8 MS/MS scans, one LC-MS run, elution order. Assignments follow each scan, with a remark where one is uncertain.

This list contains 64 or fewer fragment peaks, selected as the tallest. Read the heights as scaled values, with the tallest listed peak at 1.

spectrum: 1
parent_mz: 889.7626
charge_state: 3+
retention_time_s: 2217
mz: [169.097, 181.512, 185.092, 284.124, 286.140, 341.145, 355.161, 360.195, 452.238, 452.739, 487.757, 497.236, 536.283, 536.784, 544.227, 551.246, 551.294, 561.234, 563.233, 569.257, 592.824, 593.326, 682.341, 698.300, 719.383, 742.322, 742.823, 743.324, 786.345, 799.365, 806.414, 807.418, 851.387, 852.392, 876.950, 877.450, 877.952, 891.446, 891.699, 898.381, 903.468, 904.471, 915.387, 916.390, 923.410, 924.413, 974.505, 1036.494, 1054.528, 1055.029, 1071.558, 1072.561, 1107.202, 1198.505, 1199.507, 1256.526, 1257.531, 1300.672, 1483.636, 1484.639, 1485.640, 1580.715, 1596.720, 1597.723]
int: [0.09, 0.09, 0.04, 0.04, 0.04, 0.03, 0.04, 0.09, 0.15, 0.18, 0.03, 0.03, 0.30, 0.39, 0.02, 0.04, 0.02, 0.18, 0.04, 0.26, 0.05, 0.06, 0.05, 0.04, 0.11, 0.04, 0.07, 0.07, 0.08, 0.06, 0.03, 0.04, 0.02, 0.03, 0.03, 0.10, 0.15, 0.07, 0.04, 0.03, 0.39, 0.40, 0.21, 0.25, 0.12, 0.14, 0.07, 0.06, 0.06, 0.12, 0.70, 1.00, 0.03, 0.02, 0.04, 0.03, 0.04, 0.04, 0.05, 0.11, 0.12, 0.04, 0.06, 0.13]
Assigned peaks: 551.294: y5 | 719.383: y7 +PA | 360.195: y7^2+ | 806.414: y8 +S | 903.468: y9 +P | 452.238: y9^2+ | 974.505: y10 +A | 487.757: y10^2+ | 1071.558: y11 +P | 536.283: y11^2+ | 592.824: y12^2+ +L | 876.950: y18^2+ | 561.234: b6 | 786.345: b9 +PGA | 915.387: b10 +E | 1198.505: b13 +PGE | 1483.636: b16 +GLD | 1596.720: b17 +L | 1054.528: y11-NH3 | 497.236: b6-CH4SO | 851.387: b10-CH4SO | 284.124: int. EPG | 286.140: int. LDG | 341.145: int. PGEG | 355.161: int. PGAE | 569.257: int. PGEGLD | 452.739: y9^2+ isotope | 536.784: y11^2+ isotope | 593.326: y12^2+ isotope | 852.392: b10-CH4SO isotope | 904.471: y9 isotope
Interpretation: ALDGGM[+15.9949]PGAEPGEGLDLPAPSPAFASAR 90%
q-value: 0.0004; Source protein: Uncharacterized protein (CHLRE_03g199871v5, A0A2K3DZJ7); Position in protein: 398-425; Precursor neutral mass: 2666.266 Da; Residues the ladder does not order: A1-M6, P7-A9, P11-E13, G14-D16, P22-A23, F24-R28

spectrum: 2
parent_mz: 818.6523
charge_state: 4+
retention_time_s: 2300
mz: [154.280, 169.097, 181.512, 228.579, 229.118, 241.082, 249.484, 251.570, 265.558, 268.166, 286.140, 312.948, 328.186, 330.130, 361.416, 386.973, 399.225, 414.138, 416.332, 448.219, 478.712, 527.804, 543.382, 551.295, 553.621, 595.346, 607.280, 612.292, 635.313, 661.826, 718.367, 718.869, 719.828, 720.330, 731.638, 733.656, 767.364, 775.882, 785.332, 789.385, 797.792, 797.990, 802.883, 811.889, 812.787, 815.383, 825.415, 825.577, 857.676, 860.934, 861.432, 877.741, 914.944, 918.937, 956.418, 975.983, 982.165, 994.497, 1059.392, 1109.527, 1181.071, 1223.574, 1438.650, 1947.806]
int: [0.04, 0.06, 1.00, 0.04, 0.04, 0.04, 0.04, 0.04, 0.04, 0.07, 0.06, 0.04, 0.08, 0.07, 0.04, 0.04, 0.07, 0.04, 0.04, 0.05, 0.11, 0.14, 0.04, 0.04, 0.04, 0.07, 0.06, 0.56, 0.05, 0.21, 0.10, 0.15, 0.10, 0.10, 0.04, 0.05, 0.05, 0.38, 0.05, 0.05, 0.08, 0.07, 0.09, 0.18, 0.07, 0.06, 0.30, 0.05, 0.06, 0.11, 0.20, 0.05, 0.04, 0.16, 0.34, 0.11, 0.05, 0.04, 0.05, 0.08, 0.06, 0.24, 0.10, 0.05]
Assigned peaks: 607.280: y7 | 956.418: y10 +PHD | 478.712: y10^2+ | 1223.574: y13 +PAV | 612.292: y13^2+ | 661.826: y14^2+ +V | 718.367: y15^2+ +I | 775.882: y16^2+ +D | 825.415: y17^2+ +V | 860.934: y18^2+ +A | 330.130: b3 +EEA | 1109.527: b9 | 1438.650: b12 +DVD | 719.828: b12^2+ | 811.889: b14^2+ +LA | 918.937: b16^2+ +VD | 241.082: b2-H2O | 767.364: b13-H2O^2+ | 802.883: b14-H2O^2+ | 169.097: int. AP | 229.118: int. DL | 268.166: int. VPA | 286.140: int. AVD | 328.186: int. VDL | 399.225: int. VDLA | 718.869: y15^2+ isotope | 720.330: b12^2+ isotope | 861.432: y18^2+ isotope
Interpretation: EEAPYRVTYDVDLAVDIVPAVPHDSGSGSGR 90%
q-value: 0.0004; Source protein: Fumarylacetoacetase (CHLRE_17g732802v5, A0A2K3CR34); Position in protein: 297-327; Precursor neutral mass: 3270.580 Da; Residues the ladder does not order: E1-A3, P4-Y9, D10-D12, P19-V21, P22-D24, S25-R31

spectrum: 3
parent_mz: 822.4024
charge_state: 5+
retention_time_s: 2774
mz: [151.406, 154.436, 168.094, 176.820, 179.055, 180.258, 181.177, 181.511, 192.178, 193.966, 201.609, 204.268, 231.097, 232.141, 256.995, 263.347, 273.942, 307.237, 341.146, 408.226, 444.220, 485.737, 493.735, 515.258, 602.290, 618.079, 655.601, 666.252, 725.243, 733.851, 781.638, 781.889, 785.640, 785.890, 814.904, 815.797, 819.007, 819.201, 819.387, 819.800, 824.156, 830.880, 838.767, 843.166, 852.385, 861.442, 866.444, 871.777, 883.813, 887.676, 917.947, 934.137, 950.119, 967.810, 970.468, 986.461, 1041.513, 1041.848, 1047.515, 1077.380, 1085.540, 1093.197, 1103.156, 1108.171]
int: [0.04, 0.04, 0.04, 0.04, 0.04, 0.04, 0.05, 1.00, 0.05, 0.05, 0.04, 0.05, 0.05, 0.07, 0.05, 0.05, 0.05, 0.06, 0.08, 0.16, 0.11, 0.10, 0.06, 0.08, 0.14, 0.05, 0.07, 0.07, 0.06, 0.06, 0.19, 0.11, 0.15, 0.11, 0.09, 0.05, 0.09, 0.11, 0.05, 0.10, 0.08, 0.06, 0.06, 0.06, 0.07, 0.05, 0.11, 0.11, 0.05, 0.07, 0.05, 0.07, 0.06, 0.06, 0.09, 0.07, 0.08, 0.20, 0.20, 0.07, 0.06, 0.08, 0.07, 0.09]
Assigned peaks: 232.141: y2 +GR | 444.220: y4 +PD | 515.258: y5 +A | 602.290: y6 +S | 852.385: y8 +SY | 1041.513: y29^3+ | 986.461: b9 | 493.735: b9^2+ | 819.007: p-NH3^5+ | 819.201: p-NH3^5+ isotope | 1041.848: y29^3+ isotope
Interpretation: KPAADM[+15.9949]LNEPQDWPLAVMALTQHKGPVSDVSYSAPDGR 30%; KPAADMLNEPQDWPLAVM[+15.9949]ALTQHKGPVSDVSYSAPDGR 25%; other 45%
The site of the modification is ambiguous.
Precursor neutral mass: 4106.976 Da

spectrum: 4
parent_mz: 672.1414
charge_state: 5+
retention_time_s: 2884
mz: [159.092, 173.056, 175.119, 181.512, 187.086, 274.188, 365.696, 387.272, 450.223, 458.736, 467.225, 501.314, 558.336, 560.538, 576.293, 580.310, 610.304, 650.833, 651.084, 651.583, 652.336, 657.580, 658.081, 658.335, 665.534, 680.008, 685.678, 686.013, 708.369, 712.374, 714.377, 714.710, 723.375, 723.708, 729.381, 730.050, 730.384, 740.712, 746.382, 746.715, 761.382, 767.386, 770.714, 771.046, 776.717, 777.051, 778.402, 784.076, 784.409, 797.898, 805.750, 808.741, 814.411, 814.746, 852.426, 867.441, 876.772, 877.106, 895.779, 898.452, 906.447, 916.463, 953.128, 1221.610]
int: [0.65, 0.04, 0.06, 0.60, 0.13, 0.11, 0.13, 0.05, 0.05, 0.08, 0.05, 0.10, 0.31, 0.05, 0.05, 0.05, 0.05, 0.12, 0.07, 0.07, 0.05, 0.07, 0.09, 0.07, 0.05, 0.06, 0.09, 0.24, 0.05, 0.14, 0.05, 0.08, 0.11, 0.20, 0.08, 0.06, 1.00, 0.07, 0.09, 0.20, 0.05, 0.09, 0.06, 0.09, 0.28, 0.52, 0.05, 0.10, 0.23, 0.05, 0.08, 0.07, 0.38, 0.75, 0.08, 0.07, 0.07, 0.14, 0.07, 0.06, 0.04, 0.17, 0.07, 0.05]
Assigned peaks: 175.119: y1 +R | 274.188: y2 +V | 387.272: y3 +L | 501.314: y4 +N | 558.336: y5 +G | 730.384: y7 +GD | 365.696: y7^2+ | 916.463: y8 +W | 458.736: y8^2+ | 467.225: b4 | 580.310: b5 +L | 685.678: b18^3+ | 723.375: b19^3+ +I | 776.717: b20^3+ +C[+57.0215] | 814.411: b21^3+ +L | 712.374: y7-H2O | 898.452: y8-H2O | 450.223: y8-NH3^2+ | 173.056: int. GD | 159.092: W immonium | 723.708: b19^3+ isotope | 777.051: b20^3+ isotope | 814.746: b21^3+ isotope
Interpretation: LDHTLGNLNTVHMFPHLNIC[+57.0215]LWGDGNLVR 90%
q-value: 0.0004; Source protein: thiamine diphosphokinase (CHLRE_01g040050v5, A0A2K3E7B3); Position in protein: 309-337; Precursor neutral mass: 3355.671 Da; Residues the ladder does not order: L1-T4, G6-N18, G23-D24

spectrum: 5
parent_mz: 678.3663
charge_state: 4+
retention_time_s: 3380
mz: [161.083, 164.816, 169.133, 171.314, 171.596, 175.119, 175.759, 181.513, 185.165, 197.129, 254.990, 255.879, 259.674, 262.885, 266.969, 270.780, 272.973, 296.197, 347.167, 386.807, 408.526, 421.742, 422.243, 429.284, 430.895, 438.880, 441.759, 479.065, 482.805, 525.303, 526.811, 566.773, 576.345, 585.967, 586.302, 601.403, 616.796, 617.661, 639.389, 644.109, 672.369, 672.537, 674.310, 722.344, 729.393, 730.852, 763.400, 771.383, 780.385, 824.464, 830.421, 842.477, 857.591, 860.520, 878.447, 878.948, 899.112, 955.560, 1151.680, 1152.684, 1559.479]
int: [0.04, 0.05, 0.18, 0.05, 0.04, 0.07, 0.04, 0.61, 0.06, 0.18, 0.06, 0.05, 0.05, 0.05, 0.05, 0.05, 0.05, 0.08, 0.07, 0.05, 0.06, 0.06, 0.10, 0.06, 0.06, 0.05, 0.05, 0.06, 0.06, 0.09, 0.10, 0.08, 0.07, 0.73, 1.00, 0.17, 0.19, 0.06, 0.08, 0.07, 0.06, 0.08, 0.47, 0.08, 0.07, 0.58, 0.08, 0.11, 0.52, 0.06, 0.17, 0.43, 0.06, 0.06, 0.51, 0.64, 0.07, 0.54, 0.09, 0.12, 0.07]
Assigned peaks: 175.119: y1 +R | 347.167: y3 +GD | 616.796: y11^2+ | 674.310: y12^2+ +D | 730.852: y13^2+ +L | 780.385: y14^2+ +V | 878.447: y16^2+ +PV | 585.967: y16^3+ | 729.393: y20^3+ | 525.303: b6 | 842.477: b9 +IFG | 955.560: b10 +L | 1151.680: b12 +PV | 722.344: y13-NH3^2+ | 771.383: y14-H2O^2+ | 824.464: b9-H2O | 169.133: int. PV-CO | 197.129: int. PV | 296.197: int. PVV | 586.302: y16^3+ isotope | 878.948: y16^2+ isotope | 1152.684: b12 isotope
Interpretation: LPGSGLIFGLPVVLDTNNEAVKEGDR 90%
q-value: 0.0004; Source protein: sulfate adenylyltransferase (CHLRE_02g107450v5, A8I3V3); Position in protein: 115-140; Precursor neutral mass: 2709.436 Da; Residues the ladder does not order: L1-L6, I7-G9, P11-V12, T16-E23, G24-D25

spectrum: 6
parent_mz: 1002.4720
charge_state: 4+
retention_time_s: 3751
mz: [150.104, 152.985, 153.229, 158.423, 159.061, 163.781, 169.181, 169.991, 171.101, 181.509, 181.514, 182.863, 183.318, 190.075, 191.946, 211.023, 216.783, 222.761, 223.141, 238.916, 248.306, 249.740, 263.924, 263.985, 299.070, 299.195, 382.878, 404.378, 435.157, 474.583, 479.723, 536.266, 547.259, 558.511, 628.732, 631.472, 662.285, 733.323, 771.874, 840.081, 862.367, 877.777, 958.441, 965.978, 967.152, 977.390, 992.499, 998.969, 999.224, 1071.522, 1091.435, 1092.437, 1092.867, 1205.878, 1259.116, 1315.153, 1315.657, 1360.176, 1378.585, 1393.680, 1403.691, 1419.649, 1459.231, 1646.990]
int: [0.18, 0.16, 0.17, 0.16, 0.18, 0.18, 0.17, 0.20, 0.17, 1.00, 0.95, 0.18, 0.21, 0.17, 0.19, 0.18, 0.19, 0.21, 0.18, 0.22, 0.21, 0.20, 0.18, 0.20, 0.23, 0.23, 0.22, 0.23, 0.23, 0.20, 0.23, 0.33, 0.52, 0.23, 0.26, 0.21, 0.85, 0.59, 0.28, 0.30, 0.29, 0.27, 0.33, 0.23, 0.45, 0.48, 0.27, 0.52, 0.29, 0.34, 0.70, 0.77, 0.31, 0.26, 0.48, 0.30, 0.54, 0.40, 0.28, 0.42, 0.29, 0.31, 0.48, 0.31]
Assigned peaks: 547.259: y7 | 662.285: y8 +D | 733.323: y9 +A | 862.367: y10 +E | 977.390: y11 +D | 1091.435: y12 +N | 1378.585: y15 +SSL | 958.441: b8 | 479.723: b8^2+ | 1071.522: b9 +L | 536.266: b9^2+ | 1315.153: b22^2+ | 1393.680: b24-NH3^2+ | 1092.437: y12 isotope | 1315.657: b22^2+ isotope
Interpretation: VRDQC[+57.0215]EVALVQNEITNIFRDDLSSLNDEADGGGGGSR 90%
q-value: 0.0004; Precursor neutral mass: 4005.859 Da; Residues the ladder does not order: V1-A8, V10-L22, S23-L25, G31-R37

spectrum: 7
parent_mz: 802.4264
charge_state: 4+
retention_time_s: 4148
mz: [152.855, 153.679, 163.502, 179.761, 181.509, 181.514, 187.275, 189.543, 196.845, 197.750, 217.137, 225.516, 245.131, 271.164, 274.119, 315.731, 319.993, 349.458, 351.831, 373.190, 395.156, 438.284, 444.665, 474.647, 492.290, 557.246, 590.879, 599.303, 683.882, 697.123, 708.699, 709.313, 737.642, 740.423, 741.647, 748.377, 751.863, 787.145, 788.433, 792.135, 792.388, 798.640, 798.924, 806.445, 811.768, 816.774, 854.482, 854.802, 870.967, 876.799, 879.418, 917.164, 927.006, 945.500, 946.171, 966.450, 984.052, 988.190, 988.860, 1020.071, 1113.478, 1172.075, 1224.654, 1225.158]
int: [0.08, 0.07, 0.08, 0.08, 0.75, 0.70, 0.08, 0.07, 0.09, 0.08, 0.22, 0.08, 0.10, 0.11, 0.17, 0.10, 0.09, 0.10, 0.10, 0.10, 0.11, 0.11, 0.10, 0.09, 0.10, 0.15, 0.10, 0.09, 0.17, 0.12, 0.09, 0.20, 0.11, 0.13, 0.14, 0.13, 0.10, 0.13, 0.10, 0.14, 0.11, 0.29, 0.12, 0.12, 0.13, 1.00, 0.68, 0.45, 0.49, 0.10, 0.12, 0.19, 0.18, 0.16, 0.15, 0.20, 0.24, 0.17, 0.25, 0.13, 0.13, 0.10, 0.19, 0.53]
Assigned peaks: 854.482: y8 | 683.882: y12^2+ | 740.423: y13^2+ +I | 927.006: y16^2+ +LEM | 1224.654: y22^2+ | 816.774: y22^3+ | 945.500: y25^3+ +SWL | 988.190: y26^3+ +Q | 245.131: b2 +IM | 373.190: b3 +Q | 217.137: a2 | 1225.158: y22^2+ isotope
Interpretation: IMQSWLPANEALLEMIVYHLPSPAKAQR 90%
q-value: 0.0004; Source protein: Elongation factor Tu, chloroplastic (CHLRE_12g516200v5, A8JHX9); Position in protein: 323-350; Precursor neutral mass: 3205.676 Da; Residues the ladder does not order: I1-M2, S4-L6, P7-L12, L13-M15, V17-L20, P21-R28

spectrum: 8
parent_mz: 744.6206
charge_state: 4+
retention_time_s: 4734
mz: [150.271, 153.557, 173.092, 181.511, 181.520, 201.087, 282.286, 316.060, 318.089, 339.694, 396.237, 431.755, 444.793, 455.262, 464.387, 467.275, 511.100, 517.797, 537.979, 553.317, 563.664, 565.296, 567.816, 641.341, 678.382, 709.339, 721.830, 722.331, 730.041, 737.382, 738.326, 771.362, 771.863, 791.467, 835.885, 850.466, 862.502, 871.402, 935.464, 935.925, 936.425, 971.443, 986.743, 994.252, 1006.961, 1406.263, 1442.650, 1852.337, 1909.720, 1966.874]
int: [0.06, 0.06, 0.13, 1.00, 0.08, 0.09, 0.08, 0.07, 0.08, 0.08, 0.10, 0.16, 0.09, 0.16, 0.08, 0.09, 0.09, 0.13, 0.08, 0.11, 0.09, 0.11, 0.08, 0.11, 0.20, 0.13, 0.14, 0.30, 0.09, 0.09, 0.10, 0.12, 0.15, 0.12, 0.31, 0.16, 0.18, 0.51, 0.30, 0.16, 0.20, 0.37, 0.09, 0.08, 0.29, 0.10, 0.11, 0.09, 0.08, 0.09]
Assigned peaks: 455.262: y5 | 641.341: y6 +W | 1442.650: y12 | 721.830: y12^2+ | 771.362: y13^2+ +V | 835.885: y14^2+ +E | 871.402: y15^2+ +A | 935.925: y16^2+ +E | 971.443: y17^2+ +A | 1006.961: y18^2+ +A | 709.339: y19^3+ +L | 173.092: b2 +TA | 737.382: b7 | 850.466: b8 +L | 565.296: int. PPLEQ | 678.382: int. PPLEQL | 771.863: y13^2+ isotope | 936.425: y16^2+ isotope
Interpretation: TAPPLEQLLAAEAEVFEMQEHWPGGPK 90%
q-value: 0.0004; Source protein: C3H1-type domain-containing protein (CHLRE_16g689535v5, A0A2K3CW83); Position in protein: 770-796; Precursor neutral mass: 2974.453 Da; Residues the ladder does not order: T1-A2, P3-Q7, F16-H21, P23-K27

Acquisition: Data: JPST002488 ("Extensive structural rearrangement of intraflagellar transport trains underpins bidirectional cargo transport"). The sample was taken from Chlamydomonas reinhardtii. Sample conditions: strain: CC-4422 (dhc1b-3, mt+); genotype: dhc1b-3 temperature-sensitive dynein-2 heavy chain mutant; material: cilia; treatment: 34 °C for 10 hours, in situ DSSO cross-linking; medium: Tris-acetate-phosphate (TAP); extract: DSSO cross-linked peptides, size exclusion chromatography fraction; fraction: SEC A4. Digestion of the proteins employed trypsin. Instrument | Orbitrap Eclipse.